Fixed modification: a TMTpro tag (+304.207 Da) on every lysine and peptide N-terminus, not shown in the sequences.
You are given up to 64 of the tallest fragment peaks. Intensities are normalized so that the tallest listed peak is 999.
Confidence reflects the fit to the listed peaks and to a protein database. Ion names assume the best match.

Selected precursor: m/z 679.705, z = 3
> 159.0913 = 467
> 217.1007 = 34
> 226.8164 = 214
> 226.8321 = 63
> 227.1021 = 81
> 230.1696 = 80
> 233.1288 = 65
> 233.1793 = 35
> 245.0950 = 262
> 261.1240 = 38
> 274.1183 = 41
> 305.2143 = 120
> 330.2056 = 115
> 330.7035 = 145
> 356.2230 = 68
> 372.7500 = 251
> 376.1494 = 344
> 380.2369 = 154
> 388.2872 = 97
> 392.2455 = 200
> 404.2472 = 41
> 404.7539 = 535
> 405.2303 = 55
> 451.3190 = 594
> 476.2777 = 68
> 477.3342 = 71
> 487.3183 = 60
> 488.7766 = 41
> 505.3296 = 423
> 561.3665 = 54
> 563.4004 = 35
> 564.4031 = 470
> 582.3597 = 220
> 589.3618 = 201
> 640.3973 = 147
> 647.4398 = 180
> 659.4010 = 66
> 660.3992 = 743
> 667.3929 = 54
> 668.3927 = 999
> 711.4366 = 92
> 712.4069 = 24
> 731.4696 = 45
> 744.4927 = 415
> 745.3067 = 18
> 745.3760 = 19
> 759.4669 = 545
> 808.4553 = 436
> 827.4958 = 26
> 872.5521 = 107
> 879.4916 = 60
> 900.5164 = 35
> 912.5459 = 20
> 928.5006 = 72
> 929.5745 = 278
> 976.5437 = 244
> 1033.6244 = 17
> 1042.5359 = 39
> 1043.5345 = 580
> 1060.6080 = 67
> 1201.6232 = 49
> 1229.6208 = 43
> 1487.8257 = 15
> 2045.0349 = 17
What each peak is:
159.09	imm W
217.10	internal-PM[Oxidation]-CO
233.13	internal-YP-CO
245.10	internal-PM[Oxidation]
261.12	internal-YP
305.21	tag ion
356.22	y_3++
376.15	internal-PYD
392.25	b_1+
451.32	y_1+
477.33	a_2+
487.32	b_2-H2O+
505.33	b_2+
564.40	y_2+
640.40	a_3+
647.44	y_3-CH4SO+
668.39	b_3+
711.44	y_3+
744.49	y_4-CH4SO+
900.52	a_5+
928.50	b_5+
1043.53	b_6+
1201.62	a_7+
1229.62	b_7+
Candidate peptides:
1. SIYPYDWPM[Oxidation]IK (near certain)
Mods: oxidation on M9
Elemental formula: C85[13C]14H147N15[15N]4O24S
Calculated mass: 2036.0938 Da
Species: Bdellovibrio bacteriovorus

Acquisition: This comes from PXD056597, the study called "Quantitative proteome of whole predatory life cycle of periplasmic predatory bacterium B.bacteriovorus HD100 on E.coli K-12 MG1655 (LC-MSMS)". Sampled organism(s): Bdellovibrio bacteriovorus HD100. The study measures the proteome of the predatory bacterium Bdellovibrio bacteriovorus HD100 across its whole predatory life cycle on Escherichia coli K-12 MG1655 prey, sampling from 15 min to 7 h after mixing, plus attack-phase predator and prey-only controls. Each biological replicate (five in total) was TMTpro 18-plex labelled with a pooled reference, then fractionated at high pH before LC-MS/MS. Conditions of this sample: strain: HD100 and K-12 MG1655; material: cell pellet; genotype: wild type; medium: Ca/HEPES buffer. Proteolysis was carried out with trypsin. Acquisition instrument: Orbitrap Fusion Lumos.